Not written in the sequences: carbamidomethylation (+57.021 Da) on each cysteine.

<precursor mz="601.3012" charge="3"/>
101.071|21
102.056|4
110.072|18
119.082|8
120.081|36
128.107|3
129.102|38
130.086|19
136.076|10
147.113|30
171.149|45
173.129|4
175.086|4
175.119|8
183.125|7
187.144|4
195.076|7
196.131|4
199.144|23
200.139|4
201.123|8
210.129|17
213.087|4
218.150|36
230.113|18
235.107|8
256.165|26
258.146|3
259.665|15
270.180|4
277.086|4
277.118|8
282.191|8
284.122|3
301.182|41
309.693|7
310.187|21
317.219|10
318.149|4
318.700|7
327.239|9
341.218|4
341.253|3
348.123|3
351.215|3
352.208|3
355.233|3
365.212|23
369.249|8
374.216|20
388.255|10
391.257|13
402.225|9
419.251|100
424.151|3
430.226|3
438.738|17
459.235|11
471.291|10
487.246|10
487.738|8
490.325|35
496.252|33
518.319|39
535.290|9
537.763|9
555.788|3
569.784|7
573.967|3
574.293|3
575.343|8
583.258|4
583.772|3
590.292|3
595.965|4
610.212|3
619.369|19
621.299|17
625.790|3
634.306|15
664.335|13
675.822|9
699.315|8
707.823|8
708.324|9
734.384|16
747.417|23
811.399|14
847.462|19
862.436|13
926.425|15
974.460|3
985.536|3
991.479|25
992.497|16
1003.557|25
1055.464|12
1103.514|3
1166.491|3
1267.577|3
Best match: (+26)-RVHVTQEDFEM(ox)AVAK 90%
PTMs: an acetaldehyde adduct on the N-terminus and oxidation on M11
Share of listed intensity explained: 71%
Cleavages seen: 14 of 14
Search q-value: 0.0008
Protein's organism: Homo sapiens
Measured neutral mass: 1800.882 Da
Matched peaks: 101.07 (immonium Q) | 102.06 (immonium E) | 110.07 (immonium H) | 120.08 (immonium F) | 129.10 (y1-H2O+) | 130.09 (y1-NH3+) | 147.11 (y1+) | 183.13 (b1+) | 200.14 (y2-H2O+) | 201.12 (y2-NH3+) | 210.13 (b3++) | 218.15 (y2+) | 230.11 (internal TQ) | 259.67 (b4++) | 277.09 (internal EM(ox)) | 277.12 (internal FE) | 282.19 (b2+) | 301.18 (b5-H2O++) | 310.19 (b5++) | 317.22 (y3+) | 318.15 (internal M(ox)AV) | 348.12 (internal EM(ox)A) | 365.21 (b6-H2O++) | 374.22 (b6++) | 388.26 (y4+) | 391.26 (a3+) | 402.23 (b3-NH3+) | 419.25 (b3+) | 424.15 (internal FEM(ox)) | 430.23 (b7-NH3++) | 438.74 (b7++) | 471.29 (y5-CH4SO+) | 487.25 (b8-H2O++) | 487.74 (b8-NH3++) | 490.33 (a4+) | 496.25 (b8++) | 518.32 (b4+) | 535.29 (y5+) | 569.78 (b9++) | 583.26 (y10-H2O++) | 619.37 (b5+) | 625.79 (b10-NH3++) | 634.31 (b10++) | 664.34 (y6+) | 699.32 (b11-NH3++) | 707.82 (b11++) | 708.32 (b11++ M+1) | 747.42 (b6+) | 811.40 (y7+) | 862.44 (y8-CH4SO+) | 926.43 (y8+) | 974.46 (b8-NH3+) | 991.48 (y9-CH4SO+) | 1055.46 (y9+) | 1166.49 (y10-NH3+)

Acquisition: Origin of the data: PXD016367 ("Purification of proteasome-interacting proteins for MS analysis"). The sample originates from Homo sapiens. Experimental condition: strain: HCT116; material: cells; genotype: PSMD6-EGFP-3xFLAG knock-in (homozygous); treatment: formaldehyde cross-linking 0.2%; extract: anti-FLAG pull-down, FLAG peptide elution. The protease here was trypsin. Mass spectrometer Q Exactive, fragmentation HCD.